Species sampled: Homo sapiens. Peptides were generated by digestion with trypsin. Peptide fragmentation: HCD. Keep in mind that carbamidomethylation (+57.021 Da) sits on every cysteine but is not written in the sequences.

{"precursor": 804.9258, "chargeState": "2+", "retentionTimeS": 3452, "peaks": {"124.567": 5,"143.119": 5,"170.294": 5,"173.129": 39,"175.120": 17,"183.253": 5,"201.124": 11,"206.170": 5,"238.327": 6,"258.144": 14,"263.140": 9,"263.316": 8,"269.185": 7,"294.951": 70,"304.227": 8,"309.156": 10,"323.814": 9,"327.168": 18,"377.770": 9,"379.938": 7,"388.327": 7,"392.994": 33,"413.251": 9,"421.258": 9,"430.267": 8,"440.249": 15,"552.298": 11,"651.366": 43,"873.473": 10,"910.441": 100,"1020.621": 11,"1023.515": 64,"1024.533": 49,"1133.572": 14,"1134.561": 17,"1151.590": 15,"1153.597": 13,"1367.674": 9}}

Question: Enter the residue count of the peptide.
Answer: A total of 15 residues.

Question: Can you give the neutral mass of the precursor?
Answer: Applying (m/z − 1.00728) × 2 yields 1607.837 Da.

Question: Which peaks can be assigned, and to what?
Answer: 173.129 is a2, 175.120 is y1, 201.124 is b2, 258.144 is internal LSG, 327.168 is b4-H2O, 421.258 is y3, 440.249 is b5-H2O, 552.298 is y4, 651.366 is y5, 910.441 is y8, 1133.572 is y10-H2O, 1134.561 is y10-NH3, 1151.590 is y10

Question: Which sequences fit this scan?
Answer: SLSGLQLGSDVMFVR (confidence 98%)

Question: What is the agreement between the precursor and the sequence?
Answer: Calculation gives m/z 804.9243, hence an error of +1.8 ppm.